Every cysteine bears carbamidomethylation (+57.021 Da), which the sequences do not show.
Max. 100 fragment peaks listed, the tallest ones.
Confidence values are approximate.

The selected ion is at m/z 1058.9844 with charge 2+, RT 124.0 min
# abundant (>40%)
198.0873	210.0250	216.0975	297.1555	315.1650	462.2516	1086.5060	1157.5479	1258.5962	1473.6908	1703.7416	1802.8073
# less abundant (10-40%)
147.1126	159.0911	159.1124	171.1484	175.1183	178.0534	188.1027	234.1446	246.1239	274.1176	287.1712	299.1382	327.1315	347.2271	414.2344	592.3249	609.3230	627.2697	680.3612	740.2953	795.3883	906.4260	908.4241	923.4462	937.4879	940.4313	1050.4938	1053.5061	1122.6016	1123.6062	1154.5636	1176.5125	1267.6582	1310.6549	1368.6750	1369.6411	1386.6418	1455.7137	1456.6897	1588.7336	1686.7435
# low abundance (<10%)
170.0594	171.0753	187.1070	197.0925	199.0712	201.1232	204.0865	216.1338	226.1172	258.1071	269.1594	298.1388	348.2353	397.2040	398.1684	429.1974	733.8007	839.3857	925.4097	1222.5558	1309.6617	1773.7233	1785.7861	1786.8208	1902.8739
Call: NTVVDDSQTAYQDAFDISK (prob. 0.99)
Modifications: none | Precursor error: -2.6 ppm | Intensity explained: 60% | Bond coverage: 16 of 18 | Protein's organism: Drosophila melanogaster | Residues the ladder does not order: N1-T2
Peak assignments:
147.11,y1
234.14,y2
347.23,y3
462.25,y4
609.32,y5
680.36,y6
795.39,y7
923.45,y8
1086.51,y9
1157.55,y10
1258.60,y11
1386.64,y12
1473.69,y13
1703.74,y15
1802.81,y16
216.10,b2
315.17,b3
414.23,b4
216.13,y2-H2O
906.43,y8-NH3
1785.79,y16-NH3
198.09,b2-H2O
199.07,b2-NH3
297.16,b3-H2O
298.14,b3-NH3
397.20,b4-NH3
1176.51,b11-H2O
188.10,a2
287.17,a3
201.12,internal-TV
429.20,internal-VVDD

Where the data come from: Sample from Drosophila melanogaster. Conditions of this sample: material: whole larvae lysate; extract: anti-Myc immunoprecipitation. Proteins were subjected to digestion with trypsin. Data acquired on Q Exactive.